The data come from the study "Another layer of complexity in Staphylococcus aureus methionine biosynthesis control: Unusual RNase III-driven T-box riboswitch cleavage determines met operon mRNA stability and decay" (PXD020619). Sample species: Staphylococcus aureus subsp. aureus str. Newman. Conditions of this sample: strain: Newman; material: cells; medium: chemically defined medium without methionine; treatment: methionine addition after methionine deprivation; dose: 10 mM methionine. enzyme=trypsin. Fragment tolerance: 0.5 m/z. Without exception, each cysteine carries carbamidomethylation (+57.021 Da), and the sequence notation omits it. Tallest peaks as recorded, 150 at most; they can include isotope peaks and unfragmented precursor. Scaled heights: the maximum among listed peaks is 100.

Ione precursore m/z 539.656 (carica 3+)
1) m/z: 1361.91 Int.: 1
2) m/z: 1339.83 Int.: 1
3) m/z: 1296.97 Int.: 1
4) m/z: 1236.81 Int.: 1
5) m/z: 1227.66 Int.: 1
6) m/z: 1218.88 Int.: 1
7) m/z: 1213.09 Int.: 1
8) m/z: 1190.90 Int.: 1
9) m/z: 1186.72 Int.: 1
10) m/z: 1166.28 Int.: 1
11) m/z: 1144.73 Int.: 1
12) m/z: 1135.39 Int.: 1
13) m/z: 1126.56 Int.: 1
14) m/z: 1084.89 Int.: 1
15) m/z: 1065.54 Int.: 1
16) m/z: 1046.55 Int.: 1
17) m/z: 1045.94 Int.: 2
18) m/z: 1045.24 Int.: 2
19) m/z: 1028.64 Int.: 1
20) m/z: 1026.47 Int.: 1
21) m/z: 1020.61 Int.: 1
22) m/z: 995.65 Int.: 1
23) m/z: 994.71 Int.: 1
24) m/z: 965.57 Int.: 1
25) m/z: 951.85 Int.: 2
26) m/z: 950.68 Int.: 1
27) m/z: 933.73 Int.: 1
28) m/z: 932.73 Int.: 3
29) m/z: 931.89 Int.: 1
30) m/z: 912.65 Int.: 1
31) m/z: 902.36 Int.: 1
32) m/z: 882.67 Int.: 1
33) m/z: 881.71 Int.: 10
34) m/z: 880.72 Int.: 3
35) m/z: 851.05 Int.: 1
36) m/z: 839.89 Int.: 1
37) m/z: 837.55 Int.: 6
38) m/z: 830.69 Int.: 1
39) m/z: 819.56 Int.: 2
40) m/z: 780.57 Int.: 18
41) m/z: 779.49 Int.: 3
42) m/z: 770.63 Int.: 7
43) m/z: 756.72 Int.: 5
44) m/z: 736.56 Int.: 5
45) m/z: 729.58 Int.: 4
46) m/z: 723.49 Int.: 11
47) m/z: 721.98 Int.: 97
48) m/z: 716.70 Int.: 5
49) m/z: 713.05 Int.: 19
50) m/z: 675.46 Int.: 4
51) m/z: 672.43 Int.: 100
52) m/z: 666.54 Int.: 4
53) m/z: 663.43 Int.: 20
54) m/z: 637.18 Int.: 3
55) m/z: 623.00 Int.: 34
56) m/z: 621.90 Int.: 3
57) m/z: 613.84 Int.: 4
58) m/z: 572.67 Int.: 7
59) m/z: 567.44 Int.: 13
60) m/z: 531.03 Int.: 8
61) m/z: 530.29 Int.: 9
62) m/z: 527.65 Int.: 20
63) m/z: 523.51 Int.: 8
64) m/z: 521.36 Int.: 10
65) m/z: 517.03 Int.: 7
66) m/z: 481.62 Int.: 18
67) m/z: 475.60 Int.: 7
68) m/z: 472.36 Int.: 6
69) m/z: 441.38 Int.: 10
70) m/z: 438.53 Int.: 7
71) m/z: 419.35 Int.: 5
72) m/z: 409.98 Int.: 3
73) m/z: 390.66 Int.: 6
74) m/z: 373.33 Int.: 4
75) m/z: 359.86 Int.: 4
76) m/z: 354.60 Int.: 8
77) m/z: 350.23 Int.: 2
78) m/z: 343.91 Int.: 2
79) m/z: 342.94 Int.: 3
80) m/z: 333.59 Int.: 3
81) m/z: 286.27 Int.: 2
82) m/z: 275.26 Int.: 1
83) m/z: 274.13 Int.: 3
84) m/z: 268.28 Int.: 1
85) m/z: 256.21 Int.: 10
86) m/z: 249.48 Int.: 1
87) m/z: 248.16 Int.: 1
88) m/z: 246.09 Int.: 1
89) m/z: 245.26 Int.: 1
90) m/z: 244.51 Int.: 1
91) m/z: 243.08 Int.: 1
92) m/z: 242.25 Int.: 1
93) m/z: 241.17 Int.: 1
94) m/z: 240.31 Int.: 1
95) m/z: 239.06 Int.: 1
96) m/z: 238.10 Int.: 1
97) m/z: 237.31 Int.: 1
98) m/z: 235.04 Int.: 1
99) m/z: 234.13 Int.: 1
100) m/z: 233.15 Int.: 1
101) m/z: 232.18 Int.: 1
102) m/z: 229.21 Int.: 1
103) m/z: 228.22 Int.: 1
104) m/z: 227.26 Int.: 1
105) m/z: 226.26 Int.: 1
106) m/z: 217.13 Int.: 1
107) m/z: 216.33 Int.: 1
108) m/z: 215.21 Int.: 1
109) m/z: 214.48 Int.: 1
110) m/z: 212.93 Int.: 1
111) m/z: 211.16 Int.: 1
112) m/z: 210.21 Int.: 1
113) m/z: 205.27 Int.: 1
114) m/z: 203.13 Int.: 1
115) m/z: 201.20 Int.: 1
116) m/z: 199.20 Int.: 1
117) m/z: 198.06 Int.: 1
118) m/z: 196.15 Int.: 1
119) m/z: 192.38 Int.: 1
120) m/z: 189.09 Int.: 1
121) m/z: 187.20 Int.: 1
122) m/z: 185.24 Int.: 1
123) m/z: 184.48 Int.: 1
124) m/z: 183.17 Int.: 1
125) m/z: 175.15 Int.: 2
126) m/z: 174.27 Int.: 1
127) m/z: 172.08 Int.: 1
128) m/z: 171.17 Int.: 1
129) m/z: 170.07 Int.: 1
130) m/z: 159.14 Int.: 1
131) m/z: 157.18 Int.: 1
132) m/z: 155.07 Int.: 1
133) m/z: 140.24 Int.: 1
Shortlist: {"SSVVNK[Label:13C(6)15N(2)]LTGGVEGLLK[Label:13C(6)15N(2)]": "firm"}
Calculated monoisotopic mass: 1615.9480 Da
Intensity explained: 70%
Bond coverage: 10 of 15
Neutral mass: 1615.946 Da
Assignments: 175.15 = b2 | 256.21 = b3-H2O | 274.13 = b3 | 373.33 = b4 | 390.66 = y8 2+ | 419.35 = b8 2+ | 438.53 = y4 | 441.38 = y9 2+ | 481.62 = y14 3+ | 517.03 = b11-H2O 2+ | 567.44 = y5 | 623.00 = y12 2+ | 663.43 = y13-H2O 2+ | 666.54 = y6 | 672.43 = y13 2+ | 675.46 = b14 2+ | 713.05 = y14-H2O 2+ | 721.98 = y14 2+ | 723.49 = y7 | 736.56 = b7 | 756.72 = y15-H2O 2+ | 780.57 = y8 | 837.55 = b8 | 881.71 = y9 | 882.67 = y9 isotope